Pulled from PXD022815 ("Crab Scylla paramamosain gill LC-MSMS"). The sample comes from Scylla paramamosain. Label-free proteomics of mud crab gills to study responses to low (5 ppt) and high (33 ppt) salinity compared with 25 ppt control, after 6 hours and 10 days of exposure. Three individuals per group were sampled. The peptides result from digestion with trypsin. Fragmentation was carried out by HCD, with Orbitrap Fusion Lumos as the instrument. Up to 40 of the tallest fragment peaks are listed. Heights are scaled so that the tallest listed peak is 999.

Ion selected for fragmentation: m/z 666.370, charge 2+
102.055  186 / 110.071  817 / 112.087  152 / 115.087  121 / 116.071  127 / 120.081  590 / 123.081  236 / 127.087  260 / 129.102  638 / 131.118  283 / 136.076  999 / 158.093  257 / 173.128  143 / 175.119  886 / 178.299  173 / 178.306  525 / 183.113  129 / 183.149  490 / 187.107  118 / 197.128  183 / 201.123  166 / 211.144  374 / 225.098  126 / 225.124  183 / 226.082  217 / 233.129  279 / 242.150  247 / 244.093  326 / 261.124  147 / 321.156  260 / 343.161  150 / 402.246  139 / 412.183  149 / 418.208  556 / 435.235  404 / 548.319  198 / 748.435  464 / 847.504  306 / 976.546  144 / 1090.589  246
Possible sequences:
1. IQNEVSILPYR (99%)
Modifications: none
Formula: C60H98N16O18
Calculated mass: 1330.7245 Da
Backbone bonds with an ion: 7 of 10
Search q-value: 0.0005
From protein: Uncharacterized protein (O3P69_001230, A0AAW0US05)
Location: 80-90
Peak annotations: 102.055 = E immonium; 112.087 = R-NH3 immonium; 136.076 = Y immonium; 158.093 = y1-NH3; 173.128 = internal SI-CO; 175.119 = y1; 183.113 = internal SI-H2O; 183.149 = internal LP-CO; 187.107 = internal VS; 201.123 = internal SI; 211.144 = internal LP; 225.124 = b2-NH3; 226.082 = internal NE-H2O; 233.129 = internal PY-CO; 242.150 = b2; 244.093 = internal NE; 261.124 = internal PY; 321.156 = y2-NH3; 343.161 = internal NEV; 418.208 = y3-NH3; 435.235 = y3; 548.319 = y4; 748.435 = y6; 847.504 = y7; 976.546 = y8; 1090.589 = y9